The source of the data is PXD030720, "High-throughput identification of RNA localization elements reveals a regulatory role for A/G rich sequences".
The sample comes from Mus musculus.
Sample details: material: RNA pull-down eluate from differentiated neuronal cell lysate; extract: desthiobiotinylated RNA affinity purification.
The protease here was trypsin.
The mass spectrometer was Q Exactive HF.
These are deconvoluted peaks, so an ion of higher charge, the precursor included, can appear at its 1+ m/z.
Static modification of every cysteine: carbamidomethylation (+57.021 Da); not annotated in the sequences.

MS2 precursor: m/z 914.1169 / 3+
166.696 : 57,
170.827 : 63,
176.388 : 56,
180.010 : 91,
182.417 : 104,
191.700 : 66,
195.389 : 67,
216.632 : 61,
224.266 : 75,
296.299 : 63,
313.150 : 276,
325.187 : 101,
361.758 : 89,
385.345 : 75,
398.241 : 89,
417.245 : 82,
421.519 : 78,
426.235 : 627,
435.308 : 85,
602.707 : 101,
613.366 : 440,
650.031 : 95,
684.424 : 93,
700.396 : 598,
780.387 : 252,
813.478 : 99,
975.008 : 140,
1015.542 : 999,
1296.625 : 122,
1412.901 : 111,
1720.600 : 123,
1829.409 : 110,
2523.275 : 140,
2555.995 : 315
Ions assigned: 313.15 -> b3+, 325.19 -> PVQ internal, 398.24 -> y8-H2O++, 417.25 -> y4+, 426.24 -> b4+, 613.37 -> y6+, 700.40 -> y7+, 780.39 -> b7+, 813.48 -> y8+, 1015.54 -> y10+
Assignment: PSQLPEQSSSAQQNGSVSDISPVQAAK 90%
Modifications: none
Elemental formula: C113H186N34O45
Mass error: -0.8 ppm
Bonds covered: 8 of 26
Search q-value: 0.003
Taxon: Mus musculus
Observed mass: 2739.329 Da